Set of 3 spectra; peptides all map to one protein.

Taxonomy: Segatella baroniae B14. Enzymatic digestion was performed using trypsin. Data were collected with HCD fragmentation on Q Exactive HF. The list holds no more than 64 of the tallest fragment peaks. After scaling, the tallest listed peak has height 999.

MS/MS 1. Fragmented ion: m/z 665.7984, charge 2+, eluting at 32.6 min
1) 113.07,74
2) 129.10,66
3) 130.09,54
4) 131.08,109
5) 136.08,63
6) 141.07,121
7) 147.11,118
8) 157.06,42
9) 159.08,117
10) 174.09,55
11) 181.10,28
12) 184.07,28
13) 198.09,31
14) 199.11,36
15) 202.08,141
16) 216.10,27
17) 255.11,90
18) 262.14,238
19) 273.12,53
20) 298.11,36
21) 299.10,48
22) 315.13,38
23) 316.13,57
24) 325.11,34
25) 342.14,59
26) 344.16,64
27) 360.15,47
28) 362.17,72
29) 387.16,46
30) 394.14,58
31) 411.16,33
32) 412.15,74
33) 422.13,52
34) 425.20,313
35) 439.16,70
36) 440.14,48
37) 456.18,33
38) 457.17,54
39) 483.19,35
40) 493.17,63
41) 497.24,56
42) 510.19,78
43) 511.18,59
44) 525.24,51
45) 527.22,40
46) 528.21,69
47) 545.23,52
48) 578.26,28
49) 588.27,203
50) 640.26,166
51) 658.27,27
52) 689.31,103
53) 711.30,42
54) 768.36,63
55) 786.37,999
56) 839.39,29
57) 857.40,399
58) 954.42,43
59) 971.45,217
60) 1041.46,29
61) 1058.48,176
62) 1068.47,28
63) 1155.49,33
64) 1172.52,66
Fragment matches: 129.10 y1-H2O; 130.09 y1-NH3; 131.08 a2; 136.08 Imm-Y; 141.07 b2-H2O; 147.11 y1; 159.08 b2; 174.09 int(NS-CO); 181.10 int(PT-H2O); 184.07 int(NS-H2O); 198.09 int(TN-H2O); 199.11 int(PT); 202.08 int(NS); 216.10 int(TN); 255.11 b3-H2O; 262.14 y2; 273.12 b3; 298.11 int(NSN-H2O); 316.13 int(NSN); 342.14 b4-H2O; 344.16 int(PTY-H2O); 360.15 b4; 362.17 int(PTY); 387.16 int(NSNA); 425.20 y3; 456.18 b5-H2O; 457.17 b5-NH3; 525.24 int(PTYY); 527.22 b6-H2O; 528.21 b6-NH3; 545.23 b6; 588.27 y4; 640.26 int(PTYYD); 689.31 y5; 768.36 y6-H2O; 786.37 y6; 839.39 y7-H2O; 857.40 y7; 954.42 y8-NH3; 971.45 y8; 1041.46 y9-NH3; 1058.48 y9; 1155.49 y10-NH3; 1172.52 y10
First choice: GTNSNAPTYYDK (99%)

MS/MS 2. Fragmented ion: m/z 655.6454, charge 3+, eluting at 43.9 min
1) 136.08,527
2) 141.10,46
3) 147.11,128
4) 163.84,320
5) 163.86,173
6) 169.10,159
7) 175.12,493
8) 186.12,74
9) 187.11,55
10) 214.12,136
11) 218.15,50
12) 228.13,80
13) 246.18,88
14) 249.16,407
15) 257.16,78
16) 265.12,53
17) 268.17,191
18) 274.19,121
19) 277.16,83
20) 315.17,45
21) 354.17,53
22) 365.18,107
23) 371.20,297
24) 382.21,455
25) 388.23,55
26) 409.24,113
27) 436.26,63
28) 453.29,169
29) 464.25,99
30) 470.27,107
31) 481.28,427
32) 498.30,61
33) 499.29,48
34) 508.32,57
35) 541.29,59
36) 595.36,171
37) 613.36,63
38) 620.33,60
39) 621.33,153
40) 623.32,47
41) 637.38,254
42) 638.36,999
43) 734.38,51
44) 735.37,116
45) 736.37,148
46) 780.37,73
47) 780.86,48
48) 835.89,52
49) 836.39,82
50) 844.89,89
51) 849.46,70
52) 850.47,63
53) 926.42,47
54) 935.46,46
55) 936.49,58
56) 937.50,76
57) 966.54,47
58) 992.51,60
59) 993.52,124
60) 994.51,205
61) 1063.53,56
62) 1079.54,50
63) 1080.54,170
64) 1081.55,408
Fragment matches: 136.08 Imm-Y; 147.11 y1; 246.18 y2; 249.16 a2; 277.16 b2; 409.24 y3; 508.32 y4; 541.29 y9²⁺; 620.33 y5-NH3; 780.37 y13²⁺; 835.89 y14-H2O²⁺; 836.39 y14-NH3²⁺; 844.89 y14²⁺; 926.42 y15²⁺; 966.54 y8; 1063.53 y9-H2O; 1081.55 y9
First choice: LYENNSYDSNKEVYVK (99%)

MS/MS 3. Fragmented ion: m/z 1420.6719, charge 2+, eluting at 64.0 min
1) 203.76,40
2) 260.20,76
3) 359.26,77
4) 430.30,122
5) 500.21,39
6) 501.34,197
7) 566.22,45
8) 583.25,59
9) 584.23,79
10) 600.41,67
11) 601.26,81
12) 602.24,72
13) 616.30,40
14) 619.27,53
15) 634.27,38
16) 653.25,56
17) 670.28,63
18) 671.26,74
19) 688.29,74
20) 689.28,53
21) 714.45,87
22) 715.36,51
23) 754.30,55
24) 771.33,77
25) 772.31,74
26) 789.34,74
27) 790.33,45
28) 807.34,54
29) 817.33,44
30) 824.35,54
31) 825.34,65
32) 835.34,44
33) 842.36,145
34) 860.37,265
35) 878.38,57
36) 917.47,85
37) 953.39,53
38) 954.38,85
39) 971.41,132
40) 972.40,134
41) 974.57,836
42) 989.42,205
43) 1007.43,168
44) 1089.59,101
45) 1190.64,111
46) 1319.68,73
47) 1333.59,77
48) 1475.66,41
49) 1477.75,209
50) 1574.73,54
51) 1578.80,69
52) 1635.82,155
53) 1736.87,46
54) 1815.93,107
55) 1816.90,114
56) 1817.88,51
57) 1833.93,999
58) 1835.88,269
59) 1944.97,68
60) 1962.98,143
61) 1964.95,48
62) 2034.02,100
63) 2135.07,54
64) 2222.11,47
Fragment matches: 260.20 y2; 359.26 y3; 430.30 y4; 500.21 b6-H2O; 501.34 y5; 600.41 y6; 601.26 b7-H2O; 602.24 b7-NH3; 619.27 b7; 688.29 b8-H2O; 689.28 b8-NH3; 714.45 y7; 789.34 b9-H2O; 790.33 b9-NH3; 807.34 b9; 860.37 b10-H2O; 878.38 b10; 917.47 y18²⁺; 974.57 y9; 989.42 b11-H2O; 1007.43 b11; 1089.59 y10; 1190.64 y11; 1319.68 y12; 1477.75 y14; 1578.80 y15; 1635.82 y16; 1736.87 y17; 1815.93 y18-H2O; 1816.90 y18-NH3; 1833.93 y18; 1944.97 y19-H2O; 2034.02 y20
First choice: TASNSGTSTAEPTGTGTETDPYNVAAVLK (99%)

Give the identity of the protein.
Putative lipoprotein (PBR_1847, D8DUU4).

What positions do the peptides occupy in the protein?
TASNSGTSTAEPTGTGTETDPYNVAAVLK (158-186), LYENNSYDSNKEVYVK (187-202), GTNSNAPTYYDK (353-364).

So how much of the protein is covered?
13%, that is 57 of 438 residues.